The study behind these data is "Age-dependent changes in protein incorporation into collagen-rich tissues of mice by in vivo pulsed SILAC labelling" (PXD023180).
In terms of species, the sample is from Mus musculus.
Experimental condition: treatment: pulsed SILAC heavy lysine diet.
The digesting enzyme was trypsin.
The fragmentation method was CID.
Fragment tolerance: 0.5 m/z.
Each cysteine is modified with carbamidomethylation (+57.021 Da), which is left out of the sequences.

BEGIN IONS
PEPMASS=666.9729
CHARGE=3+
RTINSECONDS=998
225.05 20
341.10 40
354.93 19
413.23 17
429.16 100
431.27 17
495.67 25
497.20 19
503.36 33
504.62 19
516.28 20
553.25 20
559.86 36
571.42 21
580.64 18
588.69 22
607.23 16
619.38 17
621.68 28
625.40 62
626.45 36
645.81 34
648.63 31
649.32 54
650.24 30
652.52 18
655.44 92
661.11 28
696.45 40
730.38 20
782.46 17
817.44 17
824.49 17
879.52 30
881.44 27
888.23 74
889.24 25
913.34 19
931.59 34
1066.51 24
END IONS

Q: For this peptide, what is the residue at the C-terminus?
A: Arginine [R].

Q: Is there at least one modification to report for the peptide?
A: None.

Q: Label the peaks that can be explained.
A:
888.23 → y18++
625.40 → y5+
696.45 → y6+
559.86 → b12++
931.59 → y19++
661.11 → parent-H2O+++
621.68 → y19+++
881.44 → y8+
495.67 → b11++
1066.51 → y10+
588.69 → b13++
730.38 → b8-H2O+
225.05 → b2+
913.34 → b19++
652.52 → b14++
824.49 → y7+
431.27 → y3+
607.23 → y5-H2O+

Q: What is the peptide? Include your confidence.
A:
#1 HSGSGQGHGQGQGQAGHQQR, almost certain, 99%

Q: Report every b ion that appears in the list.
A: b2, b11, b12, b13, b14 and b19.